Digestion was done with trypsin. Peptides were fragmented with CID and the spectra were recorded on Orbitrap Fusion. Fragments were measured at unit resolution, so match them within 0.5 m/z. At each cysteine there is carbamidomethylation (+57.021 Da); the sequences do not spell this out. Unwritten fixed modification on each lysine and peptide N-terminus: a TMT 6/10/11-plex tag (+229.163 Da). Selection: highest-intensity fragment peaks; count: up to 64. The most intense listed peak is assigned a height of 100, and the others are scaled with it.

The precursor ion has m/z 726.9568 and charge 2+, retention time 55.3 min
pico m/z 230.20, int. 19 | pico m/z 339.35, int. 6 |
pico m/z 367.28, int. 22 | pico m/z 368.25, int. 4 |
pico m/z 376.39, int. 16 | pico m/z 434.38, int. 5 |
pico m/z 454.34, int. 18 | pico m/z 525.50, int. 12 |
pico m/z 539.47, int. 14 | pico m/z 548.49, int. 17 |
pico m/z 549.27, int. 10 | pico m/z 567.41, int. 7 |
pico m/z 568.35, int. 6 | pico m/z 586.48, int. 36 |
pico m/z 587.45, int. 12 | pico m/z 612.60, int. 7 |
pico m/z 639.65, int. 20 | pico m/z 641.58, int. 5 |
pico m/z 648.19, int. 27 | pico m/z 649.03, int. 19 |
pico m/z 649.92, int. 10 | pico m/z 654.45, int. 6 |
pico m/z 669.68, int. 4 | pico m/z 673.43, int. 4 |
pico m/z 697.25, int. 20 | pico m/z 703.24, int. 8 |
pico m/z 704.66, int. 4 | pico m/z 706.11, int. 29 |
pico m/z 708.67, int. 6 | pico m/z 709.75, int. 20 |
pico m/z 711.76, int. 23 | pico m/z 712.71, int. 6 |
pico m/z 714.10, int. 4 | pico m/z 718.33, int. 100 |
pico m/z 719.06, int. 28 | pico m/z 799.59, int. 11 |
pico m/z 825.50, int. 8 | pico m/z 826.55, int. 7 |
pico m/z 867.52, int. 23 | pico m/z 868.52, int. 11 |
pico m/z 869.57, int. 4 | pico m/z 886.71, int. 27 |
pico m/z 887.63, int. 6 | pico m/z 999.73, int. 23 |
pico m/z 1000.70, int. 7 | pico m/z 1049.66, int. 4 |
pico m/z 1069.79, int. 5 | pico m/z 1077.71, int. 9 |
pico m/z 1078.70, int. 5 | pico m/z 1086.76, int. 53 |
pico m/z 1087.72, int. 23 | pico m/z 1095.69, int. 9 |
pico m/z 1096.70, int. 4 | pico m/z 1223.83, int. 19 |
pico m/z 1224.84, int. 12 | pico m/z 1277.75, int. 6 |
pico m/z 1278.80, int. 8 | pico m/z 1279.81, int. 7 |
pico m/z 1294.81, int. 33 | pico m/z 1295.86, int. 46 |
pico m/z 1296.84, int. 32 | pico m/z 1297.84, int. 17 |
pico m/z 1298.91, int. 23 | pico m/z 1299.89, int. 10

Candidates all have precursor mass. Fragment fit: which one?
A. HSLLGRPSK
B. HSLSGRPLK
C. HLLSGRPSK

Selected: B, HSLSGRPLK. b and y ion matches: 9 for A, 15 for B and 5 for C.

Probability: 99%
Annotated peaks:
* 376.39 = y1
* 586.48 = y3
* 799.59 = y5
* 886.71 = y6
* 999.73 = y7
* 1086.76 = y8
* 367.28 = b1
* 454.34 = b2
* 567.41 = b3
* 654.45 = b4
* 867.52 = b6
* 1077.71 = b8
* 1069.79 = y8-NH3
* 339.35 = a1
* 539.47 = a3
* 1049.66 = a8
* 718.33 = precursor-H2O^2
* 368.25 = b1 13C
* 587.45 = y3 13C
* 868.52 = b6 13C
* 887.63 = y6 13C
* 1000.70 = y7 13C
* 1078.70 = b8 13C
* 1087.72 = y8 13C